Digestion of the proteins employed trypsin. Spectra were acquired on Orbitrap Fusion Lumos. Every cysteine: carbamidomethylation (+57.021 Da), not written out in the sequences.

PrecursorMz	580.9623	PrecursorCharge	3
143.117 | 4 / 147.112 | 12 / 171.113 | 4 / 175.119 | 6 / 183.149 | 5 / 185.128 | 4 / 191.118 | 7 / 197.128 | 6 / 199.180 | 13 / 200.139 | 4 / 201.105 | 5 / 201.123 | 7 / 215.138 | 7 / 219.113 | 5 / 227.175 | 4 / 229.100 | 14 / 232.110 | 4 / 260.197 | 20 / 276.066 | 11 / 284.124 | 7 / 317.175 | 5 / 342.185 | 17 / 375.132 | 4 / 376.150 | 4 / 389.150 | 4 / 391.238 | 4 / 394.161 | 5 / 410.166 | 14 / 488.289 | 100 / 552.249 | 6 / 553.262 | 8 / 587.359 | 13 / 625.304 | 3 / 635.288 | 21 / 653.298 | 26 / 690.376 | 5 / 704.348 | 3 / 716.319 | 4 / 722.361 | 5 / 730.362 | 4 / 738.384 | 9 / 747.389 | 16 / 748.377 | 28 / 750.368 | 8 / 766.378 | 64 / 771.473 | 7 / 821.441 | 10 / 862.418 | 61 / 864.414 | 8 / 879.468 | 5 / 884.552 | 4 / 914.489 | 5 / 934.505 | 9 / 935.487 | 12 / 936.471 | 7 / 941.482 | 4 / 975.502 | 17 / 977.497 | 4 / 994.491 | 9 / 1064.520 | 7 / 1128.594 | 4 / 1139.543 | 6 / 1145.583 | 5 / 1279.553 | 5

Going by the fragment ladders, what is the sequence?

With m/z 580.9623 and charge 3+, the precursor has a neutral mass of 1739.865 Da.

y series read C-terminus first; origin at water plus a proton (19.018):
y1 147.112: +128.094 = K
y2 260.197: +113.085 = L/I
y3 391.238: +131.041 = M
y4 488.289: +97.051 = P
y5 587.359: +99.070 = V
y6 747.389: +160.030 = C(+57.02)
y7 862.418: +115.029 = D
y8 975.502: +113.084 = L/I
Step from the last y ion to MH+: 765.37 = an open gap

Reading the b ions from the N-terminus, with a proton (1.007) as the start:
b? 552.249: +551.242 = an open gap
b? 653.298: +101.049 = T
b? 766.378: +113.080 = L/I
b? 879.468: +113.090 = L/I
b? 994.491: +115.023 = D

Result: {551.242}TLLDCVPMLK, incomplete where a mass is shown. Each L may be isoleucine.

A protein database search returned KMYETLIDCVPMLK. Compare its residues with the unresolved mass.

KMYE accounts for the 551.242 gap (calc. 551.241).
Whole peptide: calculated 1739.866 Da, measured 1739.865.

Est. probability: 0.99
Assignments: y4 at 488.289, b6 at 766.378, y7 at 862.418, b6-18 at 748.377, b5 at 653.298, b5-18 at 635.288, y2 at 260.197, y8 at 975.502, internal PML at 342.185, y6 at 747.389, internal PM at 229.100, y5 at 587.359, internal LI-28 at 199.180, y1 at 147.112, internal DC at 276.066, b8 at 994.491, a6 at 738.384, internal TL at 215.138, b4 at 552.249, internal VP at 197.128, b7 at 879.468, internal YET at 394.161, internal PM-28 at 201.105, y3 at 391.238, internal YET-18 at 376.150, internal DCV at 375.132, internal LI at 227.175, y6-17 at 730.362, internal IDC at 389.150, a5 at 625.304